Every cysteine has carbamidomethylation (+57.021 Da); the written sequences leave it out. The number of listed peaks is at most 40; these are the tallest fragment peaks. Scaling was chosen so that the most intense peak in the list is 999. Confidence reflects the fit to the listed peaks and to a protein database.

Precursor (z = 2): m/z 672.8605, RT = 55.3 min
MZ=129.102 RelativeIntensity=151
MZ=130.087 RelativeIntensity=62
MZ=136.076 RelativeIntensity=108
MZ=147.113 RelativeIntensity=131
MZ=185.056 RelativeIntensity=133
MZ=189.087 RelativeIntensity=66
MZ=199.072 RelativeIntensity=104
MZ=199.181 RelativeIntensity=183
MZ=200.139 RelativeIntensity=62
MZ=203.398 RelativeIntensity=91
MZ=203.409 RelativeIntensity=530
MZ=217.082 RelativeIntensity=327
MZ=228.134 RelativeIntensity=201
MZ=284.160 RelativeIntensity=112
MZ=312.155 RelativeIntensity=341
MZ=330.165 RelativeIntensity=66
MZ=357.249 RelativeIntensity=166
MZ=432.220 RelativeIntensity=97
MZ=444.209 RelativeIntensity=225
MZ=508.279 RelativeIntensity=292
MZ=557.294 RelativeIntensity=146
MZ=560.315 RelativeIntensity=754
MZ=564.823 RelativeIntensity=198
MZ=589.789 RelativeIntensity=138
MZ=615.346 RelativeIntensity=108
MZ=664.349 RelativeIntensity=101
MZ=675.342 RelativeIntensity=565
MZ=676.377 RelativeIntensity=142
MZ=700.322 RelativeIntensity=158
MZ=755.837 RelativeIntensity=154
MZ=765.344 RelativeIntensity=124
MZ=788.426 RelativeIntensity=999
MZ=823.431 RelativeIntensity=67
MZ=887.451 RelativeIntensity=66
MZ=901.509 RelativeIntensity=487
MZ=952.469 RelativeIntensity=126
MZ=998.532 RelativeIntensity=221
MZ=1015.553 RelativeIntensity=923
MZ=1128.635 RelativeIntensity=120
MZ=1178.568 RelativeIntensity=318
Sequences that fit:
- DTINLLDQREK 99%
PTMs: none
Calculated mass: 1343.7045 Da
Precursor mass error: +1.5 ppm
Protein: Golgi membrane protein 1 (GOLM1, Q8NBJ4)
Protein positions: 386-396
Species: Homo sapiens
Observed mass: 1343.706 Da
Annotated peaks: 129.102 y1-H2O; 130.087 y1-NH3; 147.113 y1; 189.087 a2; 199.072 b2-H2O; 200.139 internal IN-CO; 217.082 b2; 228.134 internal IN; 312.155 b3-H2O; 330.165 b3; 444.209 b4; 508.279 y8++; 557.294 b5; 560.315 y4; 564.823 y9++; 615.346 y10++; 664.349 precursor-NH3++; 675.342 y5; 788.426 y6; 901.509 y7; 998.532 y8-NH3; 1015.553 y8; 1128.635 y9

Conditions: The sample was prepared from Homo sapiens. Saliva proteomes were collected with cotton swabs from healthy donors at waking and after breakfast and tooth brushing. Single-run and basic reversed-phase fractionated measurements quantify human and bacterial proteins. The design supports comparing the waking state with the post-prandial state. Recorded for this sample: material: saliva; clinical group: healthy. Protease used: trypsin. Peptide fragmentation: HCD.